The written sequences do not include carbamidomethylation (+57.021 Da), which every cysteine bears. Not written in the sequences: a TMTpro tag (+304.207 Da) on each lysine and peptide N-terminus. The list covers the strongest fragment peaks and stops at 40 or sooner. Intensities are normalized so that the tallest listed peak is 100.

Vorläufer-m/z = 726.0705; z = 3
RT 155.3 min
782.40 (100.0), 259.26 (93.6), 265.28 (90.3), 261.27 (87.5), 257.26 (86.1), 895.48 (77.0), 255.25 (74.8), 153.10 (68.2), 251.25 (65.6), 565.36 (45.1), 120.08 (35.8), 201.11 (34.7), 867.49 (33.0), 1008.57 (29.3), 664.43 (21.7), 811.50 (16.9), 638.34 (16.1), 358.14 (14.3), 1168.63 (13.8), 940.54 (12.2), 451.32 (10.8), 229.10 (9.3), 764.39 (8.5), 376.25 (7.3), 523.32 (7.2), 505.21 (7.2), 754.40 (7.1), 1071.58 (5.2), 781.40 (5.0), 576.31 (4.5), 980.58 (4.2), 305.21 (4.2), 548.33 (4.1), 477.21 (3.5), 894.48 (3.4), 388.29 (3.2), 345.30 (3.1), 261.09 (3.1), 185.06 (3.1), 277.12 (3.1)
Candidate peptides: {"AFDSGIIPMEFVNK": "confident, 99%"}
PTMs: only the fixed ones | Formula: C88[13C]14H160N18[15N]4O27S | Monoisotopic mass: 2175.1895 Da | Mass error: +0.1 ppm | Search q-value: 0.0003 | Measured neutral mass: 2175.190 Da | Residues whose order the peaks leave open: S4-G5
Fragment ions: 120.08 = imm F; 305.21 = intact tag; 358.14 = PME internal; 376.25 = b1; 451.32 = y1; 505.21 = PMEF internal; 523.32 = b2; 548.33 = y2-NH3; 565.36 = y2; 576.31 = y7-NH3 2+; 638.34 = b3; 664.43 = y3; 754.40 = a5; 764.39 = b5-H2O; 782.40 = b5; 811.50 = y4; 867.49 = a6; 895.48 = b6; 940.54 = y5; 980.58 = a7; 1008.57 = b7; 1071.58 = y6; 1168.63 = y7

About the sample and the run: Derived from Cricetulus griseus. The sample: run type: fraction series; strain: CHO-K1 GS; material: cells; extract: tryptic peptides, high pH reversed-phase fraction; fraction: fraction 3. The peptides result from digestion with trypsin. Source instrument: timsTOF Pro.